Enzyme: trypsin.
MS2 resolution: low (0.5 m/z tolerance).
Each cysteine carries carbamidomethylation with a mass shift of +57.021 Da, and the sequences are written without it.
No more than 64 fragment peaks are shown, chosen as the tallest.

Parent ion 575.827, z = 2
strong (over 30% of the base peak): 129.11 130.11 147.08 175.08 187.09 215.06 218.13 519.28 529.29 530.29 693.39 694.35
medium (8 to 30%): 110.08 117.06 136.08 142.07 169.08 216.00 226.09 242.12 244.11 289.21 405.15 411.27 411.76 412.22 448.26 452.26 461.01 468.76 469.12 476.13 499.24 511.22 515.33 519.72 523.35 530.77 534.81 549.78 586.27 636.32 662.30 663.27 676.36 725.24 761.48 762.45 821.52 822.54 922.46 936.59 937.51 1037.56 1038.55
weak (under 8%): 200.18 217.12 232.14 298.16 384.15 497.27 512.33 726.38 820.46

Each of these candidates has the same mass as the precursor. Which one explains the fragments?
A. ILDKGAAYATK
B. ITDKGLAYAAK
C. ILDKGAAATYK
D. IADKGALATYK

Answer: B

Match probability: 0.99
Fragment annotation: {"y(1)-H2O": 129.11, "Imm-Y": 136.08, "y(1)": 147.08, "a(2)": 187.09, "y(2)-H2O": 200.18, "b(2)": 215.06, "y(2)": 218.13, "y(3)": 289.21, "y(8)++": 411.27, "y(4)": 452.26, "y(9)++": 468.76, "b(5)-H2O": 497.27, "b(5)": 515.33, "y(10)++": 519.28, "y(5)": 523.35, "y(6)": 636.32, "y(7)-NH3": 676.36, "y(7)": 693.39, "y(8)": 821.52, "y(9)": 936.59, "y(10)": 1037.56}